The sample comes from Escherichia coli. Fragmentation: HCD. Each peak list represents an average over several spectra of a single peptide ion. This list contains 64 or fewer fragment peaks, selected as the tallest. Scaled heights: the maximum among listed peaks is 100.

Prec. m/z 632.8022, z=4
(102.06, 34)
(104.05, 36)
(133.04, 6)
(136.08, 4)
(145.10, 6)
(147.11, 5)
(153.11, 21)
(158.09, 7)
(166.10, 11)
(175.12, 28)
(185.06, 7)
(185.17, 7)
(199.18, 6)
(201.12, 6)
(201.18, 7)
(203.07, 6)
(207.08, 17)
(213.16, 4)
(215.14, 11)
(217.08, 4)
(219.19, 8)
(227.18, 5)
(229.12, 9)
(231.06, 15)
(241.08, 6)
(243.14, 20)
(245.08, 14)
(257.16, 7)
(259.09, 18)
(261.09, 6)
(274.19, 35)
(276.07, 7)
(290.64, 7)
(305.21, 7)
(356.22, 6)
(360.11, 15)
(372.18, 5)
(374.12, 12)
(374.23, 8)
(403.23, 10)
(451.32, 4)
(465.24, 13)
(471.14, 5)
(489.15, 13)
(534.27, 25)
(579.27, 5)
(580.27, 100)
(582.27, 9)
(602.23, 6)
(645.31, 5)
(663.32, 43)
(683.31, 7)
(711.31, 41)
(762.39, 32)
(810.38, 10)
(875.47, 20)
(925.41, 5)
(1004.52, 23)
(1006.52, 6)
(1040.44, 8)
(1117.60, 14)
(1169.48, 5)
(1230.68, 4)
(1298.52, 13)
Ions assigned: 175.12 y(1), 274.19 y(2), 403.23 y(3), 534.27 y(4), 663.32 y(5), 762.39 y(6), 875.47 y(7), 1004.52 y(8), 1117.60 y(9), 1230.68 y(10), 465.24 b(1), 580.27 b(2), 711.31 b(3), 810.38 b(4), 925.41 b(5), 1040.44 b(6), 1169.48 b(7), 1298.52 b(8), 158.09 y(1)-NH3, 257.16 y(2)-NH3, 645.31 y(5)-H2O, 683.31 a(3), 185.17 internal LV-CO, 199.18 internal LL-CO, 201.12 internal VE-CO, 203.07 internal DD-CO, 213.16 internal LV, 215.14 internal EL-CO, 217.08 internal DE-CO, 227.18 internal LL, 229.12 internal VE, 231.06 internal DD, 241.08 internal EE-H2O, 243.14 internal EL, 245.08 internal DE, 259.09 internal EE, 261.09 internal EM, 356.22 internal ELL, 360.11 internal DDE, 372.18 internal EEL, 374.12 internal DEE, 489.15 internal DDEE, 102.06 immonium E, 104.05 immonium M, 133.04 immonium C(cam), 305.21 whole tag
Interpretation: (+304.21)-C(+57.02)DMVDDEELLELVEMEVR
Estimated probability: 99%
Modifications: an iTRAQ 8-plex tag on the N-terminus and carbamidomethylation on C1; Elemental formula: C98[13C]7H174N25[15N]O39S3; Intensity explained: 83%; Bond coverage: 17 of 17